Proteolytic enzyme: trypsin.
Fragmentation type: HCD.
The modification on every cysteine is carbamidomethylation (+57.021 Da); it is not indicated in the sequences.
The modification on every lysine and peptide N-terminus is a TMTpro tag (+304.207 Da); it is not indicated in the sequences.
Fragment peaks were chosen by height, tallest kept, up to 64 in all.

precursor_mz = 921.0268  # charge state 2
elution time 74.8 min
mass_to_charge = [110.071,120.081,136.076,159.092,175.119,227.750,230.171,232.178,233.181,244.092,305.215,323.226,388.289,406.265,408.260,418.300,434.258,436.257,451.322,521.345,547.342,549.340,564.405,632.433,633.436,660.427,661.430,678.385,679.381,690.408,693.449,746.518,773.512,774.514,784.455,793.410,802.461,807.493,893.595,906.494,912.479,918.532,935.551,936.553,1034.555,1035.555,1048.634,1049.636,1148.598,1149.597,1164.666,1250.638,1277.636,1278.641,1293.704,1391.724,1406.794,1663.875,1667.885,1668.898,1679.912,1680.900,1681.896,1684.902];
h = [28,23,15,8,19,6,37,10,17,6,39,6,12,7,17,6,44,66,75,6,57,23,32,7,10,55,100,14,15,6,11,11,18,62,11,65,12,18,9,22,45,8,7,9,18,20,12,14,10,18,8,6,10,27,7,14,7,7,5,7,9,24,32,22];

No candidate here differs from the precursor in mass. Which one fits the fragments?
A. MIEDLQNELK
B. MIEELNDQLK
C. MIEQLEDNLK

Answer: A
Matching the b and y ions to the spectrum gives 14 for A, 9 for B and 6 for C.

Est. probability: 0.90
Marked peaks: tag ion (305.22); a1 (408.26); b1 (436.26); y1 (451.32); a2 (521.35); b2 (549.34); y2 (564.41); b3 (678.39); y3 (693.45); b4 (793.41); y4 (807.49); b5 (906.49); y5-NH3 (918.53); y5 (935.55); b6 (1034.56); b6 isotope (1035.56); y6 (1048.63); y6 isotope (1049.64); b7 (1148.60); b8 (1277.64)